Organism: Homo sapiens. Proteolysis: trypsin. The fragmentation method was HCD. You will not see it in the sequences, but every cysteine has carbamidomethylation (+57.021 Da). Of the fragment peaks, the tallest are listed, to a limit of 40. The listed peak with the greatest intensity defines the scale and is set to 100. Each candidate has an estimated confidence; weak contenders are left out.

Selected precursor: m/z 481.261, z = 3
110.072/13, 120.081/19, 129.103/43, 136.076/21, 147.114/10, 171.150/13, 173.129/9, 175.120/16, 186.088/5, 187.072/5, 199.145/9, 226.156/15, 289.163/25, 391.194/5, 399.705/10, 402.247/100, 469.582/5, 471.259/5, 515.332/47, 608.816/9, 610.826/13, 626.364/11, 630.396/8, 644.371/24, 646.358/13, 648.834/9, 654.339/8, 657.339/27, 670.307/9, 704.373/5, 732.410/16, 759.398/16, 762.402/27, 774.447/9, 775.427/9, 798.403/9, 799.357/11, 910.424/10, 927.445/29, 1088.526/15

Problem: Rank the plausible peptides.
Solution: KPKAEEDEILNR
Confidence in the match: almost certain, 99%

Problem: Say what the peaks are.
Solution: y(1) (175.120), b(2) (226.156), y(2) (289.163), b(7)-NH3^2+ (391.194), b(7)^2+ (399.705), y(3) (402.247), y(4) (515.332), y(10)^2+ (608.816), y(5)-H2O (626.364), y(5) (644.371), y(11)^2+ (657.339), int. PKAEED (670.307), y(6) (759.398), b(7) (798.403), b(8)-NH3 (910.424), b(8) (927.445), y(9) (1088.526)

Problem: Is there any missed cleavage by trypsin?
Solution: Yes; the enzyme missed 1, after K3.

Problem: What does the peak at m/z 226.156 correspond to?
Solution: m/z 226.156 is b(2): the first 2 residues (KP), charge 1+.

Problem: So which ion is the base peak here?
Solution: It is y(3) at m/z 402.247: the last 3 residues (LNR), charge 1+.